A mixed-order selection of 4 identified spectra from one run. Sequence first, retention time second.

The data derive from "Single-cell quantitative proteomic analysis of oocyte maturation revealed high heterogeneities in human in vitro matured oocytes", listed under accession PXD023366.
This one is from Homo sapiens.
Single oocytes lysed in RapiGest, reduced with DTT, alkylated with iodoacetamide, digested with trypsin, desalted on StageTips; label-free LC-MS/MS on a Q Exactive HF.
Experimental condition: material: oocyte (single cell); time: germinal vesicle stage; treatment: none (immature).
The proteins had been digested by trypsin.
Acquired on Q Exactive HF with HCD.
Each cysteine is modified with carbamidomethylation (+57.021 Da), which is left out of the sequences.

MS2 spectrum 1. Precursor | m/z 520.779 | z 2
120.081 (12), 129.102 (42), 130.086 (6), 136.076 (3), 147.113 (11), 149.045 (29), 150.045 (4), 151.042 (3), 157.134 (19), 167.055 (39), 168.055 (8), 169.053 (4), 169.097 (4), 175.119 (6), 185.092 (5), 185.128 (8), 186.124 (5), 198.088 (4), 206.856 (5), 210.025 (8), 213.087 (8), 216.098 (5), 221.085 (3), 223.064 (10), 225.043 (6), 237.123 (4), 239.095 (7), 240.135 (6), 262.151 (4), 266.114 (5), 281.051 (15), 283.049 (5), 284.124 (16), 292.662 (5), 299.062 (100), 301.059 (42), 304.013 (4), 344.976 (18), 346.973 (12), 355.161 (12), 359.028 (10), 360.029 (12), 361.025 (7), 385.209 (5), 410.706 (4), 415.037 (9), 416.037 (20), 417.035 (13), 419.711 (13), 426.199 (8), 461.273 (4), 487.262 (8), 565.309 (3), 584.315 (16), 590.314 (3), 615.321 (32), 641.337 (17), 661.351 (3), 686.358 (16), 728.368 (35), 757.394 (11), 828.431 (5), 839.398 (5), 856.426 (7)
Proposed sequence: ALQSGPPQSR
Probability: 99%
Other possibilities: nothing close
Peak labels:
728.37,y7
157.13,a2
641.34,y6
584.32,y5
419.71,y8-H2O(2+)
487.26,y4
185.13,b2
856.43,y8
175.12,y1
292.66,y5(2+)
839.40,y8-NH3
262.15,y2
Retention time: 9.0 min

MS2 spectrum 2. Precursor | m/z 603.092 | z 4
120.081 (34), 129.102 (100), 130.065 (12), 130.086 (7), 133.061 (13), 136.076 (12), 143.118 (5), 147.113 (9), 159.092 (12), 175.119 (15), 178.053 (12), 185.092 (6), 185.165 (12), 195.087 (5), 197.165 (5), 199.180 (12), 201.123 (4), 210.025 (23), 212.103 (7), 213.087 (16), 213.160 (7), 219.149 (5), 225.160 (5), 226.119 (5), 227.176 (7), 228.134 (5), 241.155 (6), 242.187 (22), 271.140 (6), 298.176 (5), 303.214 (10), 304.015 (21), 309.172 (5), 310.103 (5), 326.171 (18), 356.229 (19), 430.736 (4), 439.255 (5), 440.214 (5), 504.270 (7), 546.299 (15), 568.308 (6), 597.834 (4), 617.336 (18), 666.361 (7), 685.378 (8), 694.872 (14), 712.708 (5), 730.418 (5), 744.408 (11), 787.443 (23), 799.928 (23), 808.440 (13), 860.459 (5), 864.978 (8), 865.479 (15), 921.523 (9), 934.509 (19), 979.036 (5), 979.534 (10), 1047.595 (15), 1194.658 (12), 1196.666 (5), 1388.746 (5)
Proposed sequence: LKNPDLIQVGHFLFGLANEKR
Probability: 99%
Other possibilities: nothing close
Peak labels:
120.08,imm. F
787.44,y7
799.93,y14-NH3(2+)
242.19,b2
934.51,y8
356.23,b3
326.17,internal-PDL
617.34,y5
213.09,internal-PD
1047.60,y9
175.12,y1
865.48,y15(2+) iso1
546.30,y4
694.87,y12(2+)
808.44,y14(2+)
199.18,internal-LI-CO
1194.66,y10
744.41,y13(2+)
303.21,y2
979.53,y17(2+) iso1
921.52,y16(2+)
685.38,y18(3+)
864.98,y15(2+)
212.10,internal-NP
227.18,internal-LI
666.36,y11(2+)
568.31,b5
185.09,internal-PD-CO
440.21,internal-NPDL
730.42,y6
225.16,b2-NH3
309.17,y5(2+)
1388.75,y12
439.26,internal-PDLI
195.09,internal-GH
228.13,internal-QV
979.04,y17(2+)
597.83,y10(2+)
Retention time: 64.9 min

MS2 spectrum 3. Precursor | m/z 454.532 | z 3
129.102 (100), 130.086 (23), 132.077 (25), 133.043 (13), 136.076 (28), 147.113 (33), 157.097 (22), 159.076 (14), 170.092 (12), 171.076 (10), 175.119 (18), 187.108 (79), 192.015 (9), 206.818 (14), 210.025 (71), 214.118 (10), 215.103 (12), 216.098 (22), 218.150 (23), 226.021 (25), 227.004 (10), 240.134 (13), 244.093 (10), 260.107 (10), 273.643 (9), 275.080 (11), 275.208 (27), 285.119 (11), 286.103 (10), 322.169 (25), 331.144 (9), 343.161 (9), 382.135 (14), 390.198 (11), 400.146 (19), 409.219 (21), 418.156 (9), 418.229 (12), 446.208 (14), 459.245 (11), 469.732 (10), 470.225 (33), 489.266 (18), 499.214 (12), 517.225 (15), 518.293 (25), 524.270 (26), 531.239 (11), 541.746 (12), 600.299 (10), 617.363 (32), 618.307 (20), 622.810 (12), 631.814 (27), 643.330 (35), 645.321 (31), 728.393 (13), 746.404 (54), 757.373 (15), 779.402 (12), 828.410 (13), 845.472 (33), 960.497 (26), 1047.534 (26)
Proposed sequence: NCMQANPHYAR
Probability: 99%
Other possibilities: nothing close
Peak labels:
643.33,y5
470.23,y8-NH3(2+)
136.08,imm. Y
322.17,y5(2+)
409.22,y3
175.12,y1
757.37,y6
133.04,imm. C(cam)
828.41,y7
275.08,b2
273.64,y4(2+)
Another precursor seems to contribute: VGGTSDVEVNEKK, charge 3, m/z 454.57; its peaks: y1 147.11, b2 157.10, b3 214.12, y2 275.21, b6 517.23, y4 518.29, y5 617.36, y6 746.40, y7 845.47, y8 960.50, y9 1047.53
Retention time: 8.9 min

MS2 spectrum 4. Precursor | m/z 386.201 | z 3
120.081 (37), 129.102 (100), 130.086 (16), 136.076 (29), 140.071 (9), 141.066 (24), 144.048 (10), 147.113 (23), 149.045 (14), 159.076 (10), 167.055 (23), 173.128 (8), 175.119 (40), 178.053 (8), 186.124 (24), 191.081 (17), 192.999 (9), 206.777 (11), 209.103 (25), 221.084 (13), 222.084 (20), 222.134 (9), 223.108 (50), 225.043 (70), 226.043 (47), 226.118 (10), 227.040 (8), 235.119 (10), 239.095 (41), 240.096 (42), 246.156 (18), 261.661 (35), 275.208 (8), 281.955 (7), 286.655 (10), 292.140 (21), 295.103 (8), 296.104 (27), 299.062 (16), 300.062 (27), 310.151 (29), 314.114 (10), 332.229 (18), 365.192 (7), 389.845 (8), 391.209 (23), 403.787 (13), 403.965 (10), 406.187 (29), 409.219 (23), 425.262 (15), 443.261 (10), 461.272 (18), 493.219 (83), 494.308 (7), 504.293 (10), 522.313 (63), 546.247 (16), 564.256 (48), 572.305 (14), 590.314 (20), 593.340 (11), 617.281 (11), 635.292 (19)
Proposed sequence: AHTVLAASCAR
Probability: 99%
Other possibilities: nothing close
Peak labels:
493.22,y4
564.26,y5
175.12,y1
310.15,b3
406.19,y3
209.10,b2
409.22,b4
391.21,b4-H2O
292.14,b3-H2O
635.29,y6
246.16,y2
546.25,y5-H2O
617.28,y6-H2O
593.34,b6
504.29,b5-H2O
Retention time: 8.6 min